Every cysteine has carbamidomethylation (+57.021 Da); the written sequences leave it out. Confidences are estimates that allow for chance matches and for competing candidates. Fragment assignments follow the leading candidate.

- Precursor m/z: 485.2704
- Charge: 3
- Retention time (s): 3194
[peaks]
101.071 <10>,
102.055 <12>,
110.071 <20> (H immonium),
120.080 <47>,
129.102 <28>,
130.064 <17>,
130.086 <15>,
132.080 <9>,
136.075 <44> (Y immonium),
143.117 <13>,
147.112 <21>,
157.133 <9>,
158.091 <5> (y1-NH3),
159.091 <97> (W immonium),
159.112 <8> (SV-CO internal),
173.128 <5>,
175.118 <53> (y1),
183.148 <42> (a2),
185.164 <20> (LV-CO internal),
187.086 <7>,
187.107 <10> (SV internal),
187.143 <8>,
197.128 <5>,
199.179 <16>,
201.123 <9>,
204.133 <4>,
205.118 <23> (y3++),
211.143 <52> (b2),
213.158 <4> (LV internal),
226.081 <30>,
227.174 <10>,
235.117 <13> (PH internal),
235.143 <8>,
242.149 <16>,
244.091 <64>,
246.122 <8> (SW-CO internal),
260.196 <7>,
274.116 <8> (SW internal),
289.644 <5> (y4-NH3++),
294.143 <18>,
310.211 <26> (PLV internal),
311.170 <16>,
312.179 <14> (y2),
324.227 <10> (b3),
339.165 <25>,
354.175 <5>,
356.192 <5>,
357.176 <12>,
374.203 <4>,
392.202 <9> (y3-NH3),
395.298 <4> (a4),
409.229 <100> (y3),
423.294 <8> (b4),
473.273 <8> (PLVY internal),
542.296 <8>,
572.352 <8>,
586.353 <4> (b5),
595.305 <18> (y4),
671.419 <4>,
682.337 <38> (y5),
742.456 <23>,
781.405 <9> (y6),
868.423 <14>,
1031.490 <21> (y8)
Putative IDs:
#1 LPLVYSVSWPHR (prob. 0.99)
Theoretical neutral mass: 1452.7878 Da | Precursor error: +1.1 ppm | Matched intensity: 57% | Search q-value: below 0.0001

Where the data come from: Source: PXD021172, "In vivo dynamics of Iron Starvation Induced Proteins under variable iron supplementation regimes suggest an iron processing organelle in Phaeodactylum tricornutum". Sample origin: Phaeodactylum tricornutum. The sample: material: cells. Enzymatic digestion was performed using trypsin. Source instrument: Q Exactive Plus.